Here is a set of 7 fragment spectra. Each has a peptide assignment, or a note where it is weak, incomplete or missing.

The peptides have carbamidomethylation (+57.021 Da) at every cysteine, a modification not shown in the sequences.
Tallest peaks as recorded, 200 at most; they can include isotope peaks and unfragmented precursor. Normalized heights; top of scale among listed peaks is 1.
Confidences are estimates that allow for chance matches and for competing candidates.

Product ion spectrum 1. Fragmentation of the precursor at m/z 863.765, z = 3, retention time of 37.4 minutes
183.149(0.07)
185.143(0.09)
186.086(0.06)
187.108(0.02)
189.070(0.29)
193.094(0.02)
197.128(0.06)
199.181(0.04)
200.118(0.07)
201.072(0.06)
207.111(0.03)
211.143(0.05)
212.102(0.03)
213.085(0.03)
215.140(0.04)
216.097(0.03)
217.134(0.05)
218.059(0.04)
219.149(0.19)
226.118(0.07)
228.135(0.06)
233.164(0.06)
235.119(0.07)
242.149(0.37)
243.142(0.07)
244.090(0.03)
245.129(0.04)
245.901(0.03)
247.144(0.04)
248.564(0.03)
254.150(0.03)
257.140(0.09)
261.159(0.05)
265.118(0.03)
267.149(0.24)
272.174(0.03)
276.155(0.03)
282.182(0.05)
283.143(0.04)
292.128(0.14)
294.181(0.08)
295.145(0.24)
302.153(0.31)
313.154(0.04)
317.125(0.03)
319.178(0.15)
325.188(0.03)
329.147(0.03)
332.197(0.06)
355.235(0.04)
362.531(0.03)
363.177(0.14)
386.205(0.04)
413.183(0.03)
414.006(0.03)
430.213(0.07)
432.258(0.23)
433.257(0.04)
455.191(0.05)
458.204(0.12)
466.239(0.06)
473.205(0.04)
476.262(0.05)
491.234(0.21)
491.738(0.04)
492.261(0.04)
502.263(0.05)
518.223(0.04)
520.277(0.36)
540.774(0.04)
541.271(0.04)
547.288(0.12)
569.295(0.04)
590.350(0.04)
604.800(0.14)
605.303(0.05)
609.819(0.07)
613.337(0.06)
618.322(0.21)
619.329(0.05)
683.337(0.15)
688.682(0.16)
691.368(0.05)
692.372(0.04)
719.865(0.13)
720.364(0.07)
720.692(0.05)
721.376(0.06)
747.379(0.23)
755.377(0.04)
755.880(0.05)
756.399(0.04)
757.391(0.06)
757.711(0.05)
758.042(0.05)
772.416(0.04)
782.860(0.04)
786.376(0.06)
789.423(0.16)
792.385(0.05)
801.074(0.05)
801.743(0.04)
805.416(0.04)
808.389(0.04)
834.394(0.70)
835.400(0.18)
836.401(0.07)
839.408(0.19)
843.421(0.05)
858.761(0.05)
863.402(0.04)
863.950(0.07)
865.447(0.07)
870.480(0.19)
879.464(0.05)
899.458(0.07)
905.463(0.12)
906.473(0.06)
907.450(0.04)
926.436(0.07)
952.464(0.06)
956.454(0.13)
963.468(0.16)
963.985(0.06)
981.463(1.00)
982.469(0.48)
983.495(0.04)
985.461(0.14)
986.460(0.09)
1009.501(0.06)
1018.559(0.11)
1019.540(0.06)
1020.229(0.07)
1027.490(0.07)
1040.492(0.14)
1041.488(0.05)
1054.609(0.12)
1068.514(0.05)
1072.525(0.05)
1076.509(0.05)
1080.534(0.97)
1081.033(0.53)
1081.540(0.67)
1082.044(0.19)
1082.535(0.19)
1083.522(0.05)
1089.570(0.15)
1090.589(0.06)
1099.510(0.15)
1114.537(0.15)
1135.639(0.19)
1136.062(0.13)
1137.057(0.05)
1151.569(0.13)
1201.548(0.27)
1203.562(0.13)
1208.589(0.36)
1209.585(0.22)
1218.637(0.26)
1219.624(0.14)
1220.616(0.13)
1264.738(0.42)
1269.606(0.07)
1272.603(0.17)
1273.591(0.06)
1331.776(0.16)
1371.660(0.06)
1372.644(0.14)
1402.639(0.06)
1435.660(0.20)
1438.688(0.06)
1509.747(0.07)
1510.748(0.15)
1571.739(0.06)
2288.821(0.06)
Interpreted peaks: 189.070 (b2), 219.149 (internal-VF-CO), 226.118 (internal-QP), 228.135 (internal-GAV), 235.119 (internal-PH), 242.149 (internal-LQ), 247.144 (internal-VF), 276.155 (y2), 292.128 (internal-YGA), 302.153 (b3), 355.235 (internal-QLL), 363.177 (internal-QPH), 413.183 (b4-NH3), 430.213 (b4), 432.258 (y3), 433.257 (y3 13C), 476.262 (internal-LQPH), 491.234 (y8^2+), 491.738 (y8^2+ 13C), 540.774 (y9^2+), 541.271 (y9^2+ 13C), 547.288 (y4), 604.800 (y11^2+), 605.303 (y11^2+ 13C), 609.819 (b11^2+), 618.322 (y5), 619.329 (y5 13C), 719.865 (b13^2+), 720.364 (b13^2+ 13C), 747.379 (y6), 755.377 (b14^2+), 755.880 (b14^2+ 13C), 786.376 (y14^2+), 792.385 (b7), 801.074 (y21^3+), 834.394 (y7), 835.400 (y7 13C), 836.401 (y7 13C2), 899.458 (y16^2+), 905.463 (b8), 906.473 (b8 13C), 963.468 (y17^2+), 981.463 (y8), 982.469 (y8 13C), 1018.559 (b9), 1080.534 (y9), 1081.540 (y9 13C), 1082.535 (y9 13C2), 1089.570 (b10), 1136.062 (y20-NH3^2+), 1151.569 (y10), 1208.589 (y11), 1209.585 (y11 13C), 1218.637 (b11), 1371.660 (y12), 1509.747 (b14), 1571.739 (y14)
Hits:
* GMLQPHQLLAEYGAVFSEADREK (0.99)
Elemental formula: C114H177N31O36S; Explained intensity: 50%

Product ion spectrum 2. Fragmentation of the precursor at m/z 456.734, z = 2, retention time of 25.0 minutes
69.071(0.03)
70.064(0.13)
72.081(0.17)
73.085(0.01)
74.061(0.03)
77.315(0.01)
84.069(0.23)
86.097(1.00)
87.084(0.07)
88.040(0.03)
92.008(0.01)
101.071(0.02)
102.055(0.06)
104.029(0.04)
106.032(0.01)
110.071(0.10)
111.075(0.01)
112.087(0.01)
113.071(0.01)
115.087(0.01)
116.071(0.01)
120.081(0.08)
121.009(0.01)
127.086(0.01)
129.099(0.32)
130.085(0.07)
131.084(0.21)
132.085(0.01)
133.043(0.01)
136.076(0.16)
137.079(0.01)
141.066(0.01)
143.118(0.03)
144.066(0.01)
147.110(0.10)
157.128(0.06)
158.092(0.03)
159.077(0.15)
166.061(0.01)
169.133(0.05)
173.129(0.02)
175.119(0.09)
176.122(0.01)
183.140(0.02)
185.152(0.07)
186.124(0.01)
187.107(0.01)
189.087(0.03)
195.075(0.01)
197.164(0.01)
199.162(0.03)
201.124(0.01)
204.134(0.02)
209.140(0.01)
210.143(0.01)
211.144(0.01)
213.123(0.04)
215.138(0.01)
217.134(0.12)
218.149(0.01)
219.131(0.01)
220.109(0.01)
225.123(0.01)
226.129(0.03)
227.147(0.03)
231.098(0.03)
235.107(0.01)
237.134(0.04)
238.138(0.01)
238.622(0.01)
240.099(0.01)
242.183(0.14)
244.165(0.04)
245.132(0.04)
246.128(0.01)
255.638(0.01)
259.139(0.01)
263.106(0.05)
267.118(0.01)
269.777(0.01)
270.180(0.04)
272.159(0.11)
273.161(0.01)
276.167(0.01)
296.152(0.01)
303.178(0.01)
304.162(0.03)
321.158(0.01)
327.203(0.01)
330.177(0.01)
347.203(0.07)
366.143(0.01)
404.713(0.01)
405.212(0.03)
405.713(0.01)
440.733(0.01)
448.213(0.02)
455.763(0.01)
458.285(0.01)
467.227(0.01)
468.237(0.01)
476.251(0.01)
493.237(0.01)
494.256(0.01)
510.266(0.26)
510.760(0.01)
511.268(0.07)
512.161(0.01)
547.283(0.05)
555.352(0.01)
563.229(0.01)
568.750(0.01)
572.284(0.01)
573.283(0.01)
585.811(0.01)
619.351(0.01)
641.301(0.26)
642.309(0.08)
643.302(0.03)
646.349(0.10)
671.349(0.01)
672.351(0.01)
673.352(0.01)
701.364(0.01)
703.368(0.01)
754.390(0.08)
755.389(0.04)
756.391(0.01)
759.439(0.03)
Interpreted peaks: 74.061 (Imm-T), 86.097 (Imm-L/I), 112.087 (Imm-R-NH3), 131.084 (a2), 132.085 (a2 13C), 136.076 (Imm-Y), 137.079 (Imm-Y 13C), 141.066 (b2-H2O), 158.092 (y1-NH3), 159.077 (b2), 175.119 (y1), 176.122 (y1 13C), 217.134 (internal-IM-CO), 235.107 (internal-YA), 244.165 (a3), 245.132 (internal-IM), 255.638 (y4^2+), 259.139 (y2-NH3), 272.159 (b3), 273.161 (b3 13C), 276.167 (y2), 321.158 (y5^2+), 330.177 (y3-NH3), 347.203 (y3), 493.237 (y4-NH3), 510.266 (y4), 511.268 (y4 13C), 641.301 (y5), 642.309 (y5 13C), 754.390 (y6), 755.389 (y6 13C), 756.391 (y6 13C2)
Hits:
* SAIMYATR (0.99)
Elemental formula: C39H65N11O12S; Explained intensity: 50%

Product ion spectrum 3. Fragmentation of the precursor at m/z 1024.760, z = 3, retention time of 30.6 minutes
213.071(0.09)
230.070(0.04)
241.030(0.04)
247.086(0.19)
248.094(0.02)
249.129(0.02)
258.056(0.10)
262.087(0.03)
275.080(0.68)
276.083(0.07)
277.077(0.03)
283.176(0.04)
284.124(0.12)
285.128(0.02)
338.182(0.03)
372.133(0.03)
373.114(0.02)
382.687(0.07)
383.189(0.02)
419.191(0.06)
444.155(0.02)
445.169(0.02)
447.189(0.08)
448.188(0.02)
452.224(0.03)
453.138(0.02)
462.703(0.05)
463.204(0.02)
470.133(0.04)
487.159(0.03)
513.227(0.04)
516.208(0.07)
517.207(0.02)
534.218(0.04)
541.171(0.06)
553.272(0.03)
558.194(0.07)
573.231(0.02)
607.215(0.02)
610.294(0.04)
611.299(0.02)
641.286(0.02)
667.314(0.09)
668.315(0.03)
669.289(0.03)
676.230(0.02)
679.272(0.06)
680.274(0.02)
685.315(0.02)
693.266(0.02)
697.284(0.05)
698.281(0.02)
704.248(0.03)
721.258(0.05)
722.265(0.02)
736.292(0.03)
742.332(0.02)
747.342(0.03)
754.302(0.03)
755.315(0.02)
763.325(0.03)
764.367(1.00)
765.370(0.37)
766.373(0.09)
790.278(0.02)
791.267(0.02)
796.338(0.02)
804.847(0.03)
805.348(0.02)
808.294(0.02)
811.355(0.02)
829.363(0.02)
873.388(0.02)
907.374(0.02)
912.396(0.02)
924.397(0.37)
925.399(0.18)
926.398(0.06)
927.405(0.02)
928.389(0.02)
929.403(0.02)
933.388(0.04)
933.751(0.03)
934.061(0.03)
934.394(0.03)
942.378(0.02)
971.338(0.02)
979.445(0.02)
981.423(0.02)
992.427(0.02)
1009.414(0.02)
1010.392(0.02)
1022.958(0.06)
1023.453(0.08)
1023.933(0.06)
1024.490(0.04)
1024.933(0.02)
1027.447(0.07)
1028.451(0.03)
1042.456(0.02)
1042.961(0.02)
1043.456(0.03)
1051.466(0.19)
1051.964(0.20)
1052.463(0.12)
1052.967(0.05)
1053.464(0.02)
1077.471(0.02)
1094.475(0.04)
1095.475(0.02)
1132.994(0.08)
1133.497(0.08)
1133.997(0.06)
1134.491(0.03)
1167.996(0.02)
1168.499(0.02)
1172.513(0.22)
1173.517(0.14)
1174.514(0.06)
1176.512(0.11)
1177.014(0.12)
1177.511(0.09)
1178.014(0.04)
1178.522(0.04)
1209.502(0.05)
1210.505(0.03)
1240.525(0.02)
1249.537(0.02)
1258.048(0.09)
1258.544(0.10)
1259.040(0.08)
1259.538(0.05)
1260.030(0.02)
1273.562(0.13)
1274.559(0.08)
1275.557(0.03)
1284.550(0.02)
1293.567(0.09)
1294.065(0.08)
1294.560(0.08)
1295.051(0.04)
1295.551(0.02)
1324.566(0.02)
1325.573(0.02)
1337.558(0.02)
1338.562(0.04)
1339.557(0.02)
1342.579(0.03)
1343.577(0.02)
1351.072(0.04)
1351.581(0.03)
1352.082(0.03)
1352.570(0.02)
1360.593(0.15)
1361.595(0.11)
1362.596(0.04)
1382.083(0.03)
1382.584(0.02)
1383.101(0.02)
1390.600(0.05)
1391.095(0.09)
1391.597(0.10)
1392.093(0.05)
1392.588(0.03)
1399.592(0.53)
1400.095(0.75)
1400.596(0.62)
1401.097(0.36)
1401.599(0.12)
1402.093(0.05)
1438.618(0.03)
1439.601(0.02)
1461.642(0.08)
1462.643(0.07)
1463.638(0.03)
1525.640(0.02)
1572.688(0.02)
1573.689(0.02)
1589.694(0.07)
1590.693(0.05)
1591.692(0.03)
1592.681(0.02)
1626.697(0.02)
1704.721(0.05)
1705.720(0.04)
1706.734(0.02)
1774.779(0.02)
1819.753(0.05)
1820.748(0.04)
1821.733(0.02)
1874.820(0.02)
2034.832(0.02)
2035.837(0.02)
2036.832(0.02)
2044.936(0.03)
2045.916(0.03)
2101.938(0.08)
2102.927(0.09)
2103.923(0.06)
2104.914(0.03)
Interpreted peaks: 284.124 (internal-PDA), 285.128 (internal-PDA 13C), 338.182 (y2), 372.133 (internal-NCP), 373.114 (internal-CPD), 382.687 (y7^2+), 383.189 (y7^2+ 13C), 444.155 (internal-CPDA), 447.189 (internal-PDAY), 448.188 (internal-PDAY 13C), 452.224 (y3), 462.703 (y8^2+), 463.204 (y8^2+ 13C), 487.159 (internal-NCPD), 513.227 (y9^2+), 534.218 (internal-PDAYS), 553.272 (y4), 610.294 (y5), 611.299 (y5 13C), 667.314 (y6), 668.315 (y6 13C), 697.284 (internal-PDAYSY), 698.281 (internal-PDAYSY 13C), 747.342 (y7-NH3), 764.367 (y7), 765.370 (y7 13C), 766.373 (y7 13C2), 907.374 (y8-NH3), 924.397 (y8), 925.399 (y8 13C), 926.398 (y8 13C2), 927.405 (y8 13C3), 942.378 (b17-NH3^2+), 1172.513 (y10), 1173.517 (y10 13C), 1174.514 (y10 13C2), 1273.562 (y11), 1274.559 (y11 13C), 1275.557 (y11 13C2), 1342.579 (y24^2+), 1360.593 (y12), 1361.595 (y12 13C), 1362.596 (y12 13C2), 1461.642 (y13), 1462.643 (y13 13C), 1463.638 (y13 13C2)
Hits:
* NNCPDAYSYPKDDATSTFTCPGGTNYR (0.45)
* SNCPDAYSYPKDDPTSTFTCPGGTNYR with an M+1 precursor (0.30)
* NCNPDAYSYPKDDATSTFTCPGGTNYR (0.25)

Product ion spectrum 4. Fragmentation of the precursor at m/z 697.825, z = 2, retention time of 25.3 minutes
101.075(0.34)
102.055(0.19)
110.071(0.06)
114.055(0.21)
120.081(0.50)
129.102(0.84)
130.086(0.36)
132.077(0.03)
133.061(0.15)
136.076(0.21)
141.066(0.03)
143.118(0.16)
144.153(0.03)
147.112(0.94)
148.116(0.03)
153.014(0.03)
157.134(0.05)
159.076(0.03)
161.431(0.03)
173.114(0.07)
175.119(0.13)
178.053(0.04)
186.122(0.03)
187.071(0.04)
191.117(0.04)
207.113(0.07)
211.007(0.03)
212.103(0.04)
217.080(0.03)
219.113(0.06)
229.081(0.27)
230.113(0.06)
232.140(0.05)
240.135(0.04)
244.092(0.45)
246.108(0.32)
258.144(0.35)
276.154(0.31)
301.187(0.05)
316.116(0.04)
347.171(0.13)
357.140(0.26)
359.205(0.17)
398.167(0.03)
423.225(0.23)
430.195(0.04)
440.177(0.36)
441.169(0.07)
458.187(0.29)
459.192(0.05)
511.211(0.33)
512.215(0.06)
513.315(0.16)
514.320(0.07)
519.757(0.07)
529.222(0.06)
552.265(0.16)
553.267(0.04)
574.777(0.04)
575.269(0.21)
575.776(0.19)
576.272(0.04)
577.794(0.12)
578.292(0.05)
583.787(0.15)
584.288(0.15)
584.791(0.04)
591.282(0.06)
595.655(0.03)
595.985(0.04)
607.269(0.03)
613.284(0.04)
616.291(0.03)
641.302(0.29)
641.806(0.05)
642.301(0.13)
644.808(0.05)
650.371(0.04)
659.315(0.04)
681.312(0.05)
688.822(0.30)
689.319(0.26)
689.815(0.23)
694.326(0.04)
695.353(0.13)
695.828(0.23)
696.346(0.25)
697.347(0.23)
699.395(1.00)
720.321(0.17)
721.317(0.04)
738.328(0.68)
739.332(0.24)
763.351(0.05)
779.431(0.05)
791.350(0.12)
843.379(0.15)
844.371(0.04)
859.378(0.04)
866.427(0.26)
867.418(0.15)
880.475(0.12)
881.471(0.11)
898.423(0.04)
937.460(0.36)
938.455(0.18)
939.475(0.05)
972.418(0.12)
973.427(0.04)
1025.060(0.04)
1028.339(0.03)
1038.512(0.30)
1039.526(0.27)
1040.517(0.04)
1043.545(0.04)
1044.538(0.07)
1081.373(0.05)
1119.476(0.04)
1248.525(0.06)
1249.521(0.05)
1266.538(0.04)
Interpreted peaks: 102.055 (Imm-E), 114.055 (b1), 120.081 (Imm-F), 129.102 (y1-H2O), 130.086 (y1-NH3), 147.112 (y1), 148.116 (y1 13C), 159.076 (internal-GE-CO), 186.122 (internal-KG), 187.071 (internal-GE), 212.103 (internal-QT-H2O), 229.081 (b2), 230.113 (internal-QT), 244.092 (internal-DQ), 258.144 (y2-H2O), 276.154 (y2), 301.187 (internal-TAK), 316.116 (internal-GEE), 357.140 (b3), 423.225 (y3), 430.195 (a4), 440.177 (b4-H2O), 458.187 (b4), 459.192 (b4 13C), 511.211 (b5-H2O), 512.215 (b5-H2O 13C), 519.757 (y9^2+), 529.222 (b5), 552.265 (y4), 553.267 (y4 13C), 574.777 (y10-H2O^2+), 575.269 (y10-NH3^2+), 575.776 (y10-NH3^2+ 13C), 576.272 (y10-NH3^2+ 13C2), 583.787 (y10^2+), 584.288 (y10^2+ 13C), 584.791 (y10^2+ 13C2), 641.302 (y11^2+), 641.806 (y11^2+ 13C), 681.312 (y5), 688.822 (parent-H2O^2+), 689.319 (parent-H2O^2+ 13C), 689.815 (parent-H2O^2+ 13C2), 720.321 (y6-H2O), 738.328 (y6), 739.332 (y6 13C), 843.379 (b8), 866.427 (y7), 937.460 (y8), 972.418 (b9), 973.427 (b9 13C), 1038.512 (y9), 1248.525 (b11), 1249.521 (b11 13C)
Hits:
* [Acetyl]-ADQTAKGEEFEK (0.99)
Elemental formula: C59H91N15O24; Explained intensity: 62%

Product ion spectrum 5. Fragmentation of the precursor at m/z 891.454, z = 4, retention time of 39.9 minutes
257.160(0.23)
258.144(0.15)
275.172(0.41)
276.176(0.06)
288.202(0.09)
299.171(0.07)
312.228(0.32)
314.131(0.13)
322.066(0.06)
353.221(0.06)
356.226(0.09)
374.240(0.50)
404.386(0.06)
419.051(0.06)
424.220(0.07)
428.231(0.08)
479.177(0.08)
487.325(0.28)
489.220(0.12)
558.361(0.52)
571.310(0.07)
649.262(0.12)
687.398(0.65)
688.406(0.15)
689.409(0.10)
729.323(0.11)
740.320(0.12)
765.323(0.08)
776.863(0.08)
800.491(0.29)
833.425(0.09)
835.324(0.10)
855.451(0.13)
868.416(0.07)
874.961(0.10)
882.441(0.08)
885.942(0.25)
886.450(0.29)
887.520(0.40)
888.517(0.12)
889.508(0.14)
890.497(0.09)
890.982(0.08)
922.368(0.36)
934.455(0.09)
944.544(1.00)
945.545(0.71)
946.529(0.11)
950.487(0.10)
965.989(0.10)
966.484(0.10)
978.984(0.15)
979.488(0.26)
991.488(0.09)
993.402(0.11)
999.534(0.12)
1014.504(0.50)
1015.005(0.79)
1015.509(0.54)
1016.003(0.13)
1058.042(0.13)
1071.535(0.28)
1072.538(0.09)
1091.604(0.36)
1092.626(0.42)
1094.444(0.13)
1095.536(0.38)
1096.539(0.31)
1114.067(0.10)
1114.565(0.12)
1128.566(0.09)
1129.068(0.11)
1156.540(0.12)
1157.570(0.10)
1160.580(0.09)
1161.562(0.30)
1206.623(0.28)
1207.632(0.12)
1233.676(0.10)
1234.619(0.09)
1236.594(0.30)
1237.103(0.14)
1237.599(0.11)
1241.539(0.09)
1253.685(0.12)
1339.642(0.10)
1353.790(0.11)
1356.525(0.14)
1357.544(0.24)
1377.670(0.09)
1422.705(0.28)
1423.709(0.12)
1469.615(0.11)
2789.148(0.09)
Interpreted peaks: 257.160 (y2-H2O), 258.144 (y2-NH3), 275.172 (y2), 276.176 (y2 13C), 356.226 (b3), 374.240 (y3), 428.231 (internal-LGWA), 479.177 (internal-DTDF), 487.325 (y4), 558.361 (y5), 687.398 (y6), 688.406 (y6 13C), 689.409 (y6 13C2), 800.491 (y7), 885.942 (b18^2+), 886.450 (b18^2+ 13C), 887.520 (y8), 888.517 (y8 13C), 944.544 (y9), 945.545 (y9 13C), 978.984 (b19^2+), 979.488 (b19^2+ 13C), 1014.504 (b20^2+), 1015.005 (b20^2+ 13C), 1015.509 (b20^2+ 13C2), 1016.003 (b20^2+ 13C3), 1091.604 (y10), 1095.536 (b11), 1096.539 (b11 13C), 1128.566 (b22^2+), 1129.068 (b22^2+ 13C), 1206.623 (y11), 1207.632 (y11 13C), 1234.619 (y23^2+), 1236.594 (b24^2+), 1237.103 (b24^2+ 13C), 1237.599 (b24^2+ 13C2), 1422.705 (y13), 1423.709 (y13 13C)
Hits:
* NLKPVNEGGGEPPHSSLGWAIDTDFGSLEALVQK (0.99)
Elemental formula: C158H244N42O52; Explained intensity: 63%

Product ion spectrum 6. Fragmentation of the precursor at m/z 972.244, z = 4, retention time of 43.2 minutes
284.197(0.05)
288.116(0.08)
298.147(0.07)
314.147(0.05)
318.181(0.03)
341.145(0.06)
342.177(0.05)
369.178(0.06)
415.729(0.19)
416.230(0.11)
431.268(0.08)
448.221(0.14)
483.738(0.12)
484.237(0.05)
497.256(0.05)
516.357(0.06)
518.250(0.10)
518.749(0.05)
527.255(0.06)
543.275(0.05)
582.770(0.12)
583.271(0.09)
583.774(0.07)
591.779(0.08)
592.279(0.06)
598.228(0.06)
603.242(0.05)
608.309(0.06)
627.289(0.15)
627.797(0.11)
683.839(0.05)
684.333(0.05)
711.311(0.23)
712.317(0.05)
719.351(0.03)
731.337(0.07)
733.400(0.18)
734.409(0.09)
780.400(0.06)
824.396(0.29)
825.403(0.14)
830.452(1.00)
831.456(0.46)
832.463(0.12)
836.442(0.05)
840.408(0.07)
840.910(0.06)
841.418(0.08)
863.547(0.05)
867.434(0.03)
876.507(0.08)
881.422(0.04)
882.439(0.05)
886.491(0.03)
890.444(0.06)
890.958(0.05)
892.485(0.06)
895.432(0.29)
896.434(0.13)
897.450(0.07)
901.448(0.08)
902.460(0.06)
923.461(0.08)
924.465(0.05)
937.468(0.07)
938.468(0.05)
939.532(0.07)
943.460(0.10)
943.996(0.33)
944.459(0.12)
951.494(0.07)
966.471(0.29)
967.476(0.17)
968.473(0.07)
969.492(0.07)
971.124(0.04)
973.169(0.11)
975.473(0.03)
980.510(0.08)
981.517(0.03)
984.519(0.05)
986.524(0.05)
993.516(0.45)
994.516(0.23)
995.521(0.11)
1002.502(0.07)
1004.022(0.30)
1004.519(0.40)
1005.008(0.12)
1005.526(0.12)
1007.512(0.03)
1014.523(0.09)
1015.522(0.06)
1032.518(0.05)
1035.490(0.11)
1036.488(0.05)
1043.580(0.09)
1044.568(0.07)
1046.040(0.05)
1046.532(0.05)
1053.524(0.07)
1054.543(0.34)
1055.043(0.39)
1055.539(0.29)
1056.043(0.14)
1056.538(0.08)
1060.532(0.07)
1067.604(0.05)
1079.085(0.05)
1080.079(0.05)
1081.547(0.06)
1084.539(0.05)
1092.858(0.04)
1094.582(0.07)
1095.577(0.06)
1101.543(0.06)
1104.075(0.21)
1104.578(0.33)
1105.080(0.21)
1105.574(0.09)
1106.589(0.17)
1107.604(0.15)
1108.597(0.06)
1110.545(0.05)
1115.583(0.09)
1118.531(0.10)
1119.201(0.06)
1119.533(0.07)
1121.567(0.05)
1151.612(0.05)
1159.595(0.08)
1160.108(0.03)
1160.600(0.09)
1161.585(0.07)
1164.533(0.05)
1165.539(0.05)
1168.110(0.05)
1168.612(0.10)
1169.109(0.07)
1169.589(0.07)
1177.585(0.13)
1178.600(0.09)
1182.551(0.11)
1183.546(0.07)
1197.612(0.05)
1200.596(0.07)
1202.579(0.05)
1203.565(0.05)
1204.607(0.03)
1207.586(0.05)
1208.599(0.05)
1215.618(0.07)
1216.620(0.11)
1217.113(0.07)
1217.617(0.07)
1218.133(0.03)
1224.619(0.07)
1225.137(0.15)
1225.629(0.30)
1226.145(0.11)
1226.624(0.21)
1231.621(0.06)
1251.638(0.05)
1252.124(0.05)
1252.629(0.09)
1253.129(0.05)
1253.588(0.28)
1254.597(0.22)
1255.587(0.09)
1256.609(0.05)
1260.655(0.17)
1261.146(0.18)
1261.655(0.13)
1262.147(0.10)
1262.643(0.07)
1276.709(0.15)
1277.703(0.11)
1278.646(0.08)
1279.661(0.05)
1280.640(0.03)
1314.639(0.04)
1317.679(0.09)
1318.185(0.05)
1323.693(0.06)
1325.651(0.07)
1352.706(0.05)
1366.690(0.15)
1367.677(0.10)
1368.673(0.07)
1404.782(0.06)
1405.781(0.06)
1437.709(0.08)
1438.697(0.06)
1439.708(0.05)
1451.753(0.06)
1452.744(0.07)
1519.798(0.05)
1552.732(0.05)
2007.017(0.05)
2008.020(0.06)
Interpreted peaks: 284.197 (internal-GLI), 314.147 (internal-ANQ), 341.145 (internal-PEN), 342.177 (internal-NQV), 415.729 (y7^2+), 416.230 (y7^2+ 13C), 448.221 (b8^2+), 483.738 (b9^2+), 484.237 (b9^2+ 13C), 497.256 (y8^2+), 518.250 (b10-H2O^2+), 518.749 (b10-H2O^2+ 13C), 527.255 (b10^2+), 582.770 (b11-H2O^2+), 583.271 (b11-H2O^2+ 13C), 583.774 (b11-H2O^2+ 13C2), 591.779 (b11^2+), 592.279 (b11^2+ 13C), 598.228 (b5), 603.242 (internal-PENFD), 627.289 (b12^2+), 683.839 (b13^2+), 711.311 (b6), 712.317 (b6 13C), 719.351 (b14^2+), 731.337 (internal-PENFDK), 733.400 (y6), 734.409 (y6 13C), 824.396 (b7), 825.403 (b7 13C), 830.452 (y7), 831.456 (y7 13C), 832.463 (y7 13C2), 840.408 (b16^2+), 840.910 (b16^2+ 13C), 841.418 (b16^2+ 13C2), 867.434 (a8), 881.422 (b17-NH3^2+), 890.958 (y15^2+), 895.432 (b8), 896.434 (b8 13C), 966.471 (b9), 967.476 (b9 13C), 968.473 (b9 13C2), 993.516 (y8), 994.516 (y8 13C), 995.521 (y8 13C2), 1004.022 (y17^2+), 1004.519 (y17^2+ 13C), 1035.490 (b10-H2O), 1036.488 (b10-H2O 13C), 1046.040 (y18-NH3^2+), 1054.543 (y18^2+), 1055.043 (y18^2+ 13C), 1055.539 (y18^2+ 13C2), 1056.043 (y18^2+ 13C3), 1101.543 (b21-H2O^2+), 1104.075 (y19^2+), 1104.578 (y19^2+ 13C), 1105.080 (y19^2+ 13C2), 1105.574 (y19^2+ 13C3), 1106.589 (y9), 1110.545 (b21^2+), 1159.595 (y20-NH3^2+), 1164.533 (b11-H2O), 1165.539 (b11-H2O 13C), 1168.110 (y20^2+), 1168.612 (y20^2+ 13C), 1169.109 (y20^2+ 13C2), 1182.551 (b11), 1183.546 (b11 13C), 1216.620 (y21-NH3^2+), 1217.113 (y21-NH3^2+ 13C), 1217.617 (y21-NH3^2+ 13C2), 1225.137 (y21^2+), 1225.629 (y21^2+ 13C), 1251.638 (y22-H2O^2+), 1252.124 (y22-NH3^2+), 1252.629 (y22-NH3^2+ 13C), 1253.129 (y22-NH3^2+ 13C2), 1253.588 (b12), 1254.597 (b12 13C), 1260.655 (y22^2+), 1261.146 (y22^2+ 13C), 1261.655 (y22^2+ 13C2), 1262.147 (y22^2+ 13C3), 1276.709 (y11), 1277.703 (y11 13C), 1325.651 (b25-NH3^2+), 1352.706 (y24^2+), 1366.690 (b13), 1404.782 (y12), 1405.781 (y12 13C), 1437.709 (b14), 1451.753 (y26-H2O^2+), 2007.017 (y17), 2008.020 (y17 13C)
Hits:
* VHDDMLLAASEALANQVTPENFDKGLIYPPFSNIR (0.99)
Elemental formula: C174H269N45O54S; Explained intensity: 65%

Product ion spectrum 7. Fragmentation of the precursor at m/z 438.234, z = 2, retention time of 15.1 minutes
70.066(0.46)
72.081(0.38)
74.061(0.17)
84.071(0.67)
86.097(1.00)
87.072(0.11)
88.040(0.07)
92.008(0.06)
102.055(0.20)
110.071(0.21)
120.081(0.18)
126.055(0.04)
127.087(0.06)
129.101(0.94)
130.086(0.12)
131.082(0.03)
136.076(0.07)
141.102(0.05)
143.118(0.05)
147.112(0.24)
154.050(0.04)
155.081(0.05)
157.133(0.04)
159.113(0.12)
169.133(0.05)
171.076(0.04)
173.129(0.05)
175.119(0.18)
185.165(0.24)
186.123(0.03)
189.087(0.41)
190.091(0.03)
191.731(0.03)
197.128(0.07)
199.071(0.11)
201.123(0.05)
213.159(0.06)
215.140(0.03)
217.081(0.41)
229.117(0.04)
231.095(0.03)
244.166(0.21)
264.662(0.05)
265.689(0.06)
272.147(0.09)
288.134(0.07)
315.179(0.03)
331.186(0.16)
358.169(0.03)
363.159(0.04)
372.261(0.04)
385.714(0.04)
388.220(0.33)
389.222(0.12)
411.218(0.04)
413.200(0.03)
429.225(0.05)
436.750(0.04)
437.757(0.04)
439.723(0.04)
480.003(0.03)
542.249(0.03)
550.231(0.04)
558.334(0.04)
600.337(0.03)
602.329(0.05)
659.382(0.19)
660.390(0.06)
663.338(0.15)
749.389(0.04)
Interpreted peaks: 70.066 (Imm-P), 74.061 (Imm-T), 102.055 (Imm-E), 129.101 (y1-H2O), 130.086 (y1-NH3), 147.112 (y1), 189.087 (a2), 190.091 (a2 13C), 199.071 (b2-H2O), 217.081 (b2), 244.166 (y2), 372.261 (y3), 385.714 (y6-H2O^2+), 429.225 (parent-H2O^2+), 558.334 (y4), 659.382 (y5), 660.390 (y5 13C)
Hits:
* SETWKPK (0.99)
Elemental formula: C40H62N10O12; Explained intensity: 40%

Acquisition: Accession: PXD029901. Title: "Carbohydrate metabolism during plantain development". Material from Musa AAB Group was analysed. Sample conditions: material: fruit pulp; extract: phenol extraction, ammonium acetate precipitation, tryptic digest. The proteins were cleaved with trypsin. Tandem mass spectra were obtained on Q Exactive.